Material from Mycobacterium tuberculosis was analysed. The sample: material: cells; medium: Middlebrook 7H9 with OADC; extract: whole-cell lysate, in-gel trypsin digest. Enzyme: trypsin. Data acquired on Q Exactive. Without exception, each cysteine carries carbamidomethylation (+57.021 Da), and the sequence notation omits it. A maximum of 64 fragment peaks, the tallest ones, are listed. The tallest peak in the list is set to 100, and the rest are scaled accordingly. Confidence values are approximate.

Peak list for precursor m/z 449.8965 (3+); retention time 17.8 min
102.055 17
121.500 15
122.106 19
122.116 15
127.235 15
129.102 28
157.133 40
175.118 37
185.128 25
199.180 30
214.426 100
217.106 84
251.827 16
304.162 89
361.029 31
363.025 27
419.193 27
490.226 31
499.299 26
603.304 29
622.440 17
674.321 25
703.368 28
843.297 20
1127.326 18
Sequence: IDKSTAELADER
Estimated probability: 90%
Other possibilities: nothing close
PTMs: none
Molecular formula: C55H94N16O23
Calculated monoisotopic mass: 1346.6678 Da
Share of listed intensity explained: 29%
Cleavages seen: 5 of 11
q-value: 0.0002
From protein: Malate dehydrogenase (mdh, P9WK13)
Position in protein: 309-320
Protein's organism: Mycobacterium tuberculosis
Precursor neutral mass: 1346.668 Da
Order not shown by the fragments: I1-E7
Fragment annotation:
102.055 17 imm(E)
121.500 15 ?
122.106 19 ?
122.116 15 ?
127.235 15 ?
129.102 28 ?
157.133 40 ?
175.118 37 y1
185.128 25 ?
199.180 30 ?
214.426 100 ?
217.106 84 ?
251.827 16 ?
304.162 89 y2
361.029 31 ?
363.025 27 ?
419.193 27 y3
490.226 31 y4
499.299 26 ?
603.304 29 y5
622.440 17 ?
674.321 25 ?
703.368 28 ?
843.297 20 ?
1127.326 18 ?